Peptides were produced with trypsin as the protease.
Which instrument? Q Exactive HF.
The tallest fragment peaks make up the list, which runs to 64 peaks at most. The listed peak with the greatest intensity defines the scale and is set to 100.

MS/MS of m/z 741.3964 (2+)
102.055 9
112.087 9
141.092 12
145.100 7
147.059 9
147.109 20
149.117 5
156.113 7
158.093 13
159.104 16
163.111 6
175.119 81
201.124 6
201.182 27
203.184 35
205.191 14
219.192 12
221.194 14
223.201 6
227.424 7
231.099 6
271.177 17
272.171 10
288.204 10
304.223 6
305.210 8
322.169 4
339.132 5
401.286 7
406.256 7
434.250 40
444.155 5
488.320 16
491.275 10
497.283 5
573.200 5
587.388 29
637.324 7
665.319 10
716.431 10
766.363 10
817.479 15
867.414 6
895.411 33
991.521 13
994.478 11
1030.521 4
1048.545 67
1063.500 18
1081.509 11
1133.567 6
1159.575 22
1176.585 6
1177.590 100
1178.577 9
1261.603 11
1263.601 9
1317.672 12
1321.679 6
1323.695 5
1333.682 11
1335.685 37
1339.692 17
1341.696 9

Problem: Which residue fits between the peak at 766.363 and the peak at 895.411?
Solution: With a residue mass of 129.043, glutamate (E) matches the gap of 129.048.

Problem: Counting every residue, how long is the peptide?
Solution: Its length is 10 residues.

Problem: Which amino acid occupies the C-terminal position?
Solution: Arginine, R.

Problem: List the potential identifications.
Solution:
- [+304.2054]-EGC[+71.0371]TEVSLLR	0.90

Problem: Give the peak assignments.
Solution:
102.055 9 immonium E
112.087 9 immonium R-NH3
141.092 12 n/a
145.100 7 n/a
147.059 9 n/a
147.109 20 n/a
149.117 5 n/a
156.113 7 n/a
158.093 13 y1-NH3
159.104 16 n/a
163.111 6 n/a
175.119 81 y1
201.124 6 internal-SL
201.182 27 n/a
203.184 35 n/a
205.191 14 n/a
219.192 12 n/a
221.194 14 n/a
223.201 6 n/a
227.424 7 n/a
231.099 6 internal-TE
271.177 17 y2-NH3
272.171 10 n/a
288.204 10 y2
304.223 6 n/a
305.210 8 tag ion
322.169 4 n/a
339.132 5 n/a
401.286 7 y3
406.256 7 a1
434.250 40 b1
444.155 5 n/a
488.320 16 y4
491.275 10 b2
497.283 5 n/a
573.200 5 n/a
587.388 29 y5
637.324 7 a3
665.319 10 b3
716.431 10 y6
766.363 10 b4
817.479 15 y7
867.414 6 a5
895.411 33 b5
991.521 13 y8
994.478 11 b6
1030.521 4 y9-H2O
1048.545 67 y9
1063.500 18 b7-H2O
1081.509 11 b7
1133.567 6 n/a
1159.575 22 n/a
1176.585 6 b8-H2O
1177.590 100 n/a
1178.577 9 n/a
1261.603 11 n/a
1263.601 9 n/a
1317.672 12 n/a
1321.679 6 n/a
1323.695 5 n/a
1333.682 11 n/a
1335.685 37 n/a
1339.692 17 n/a
1341.696 9 n/a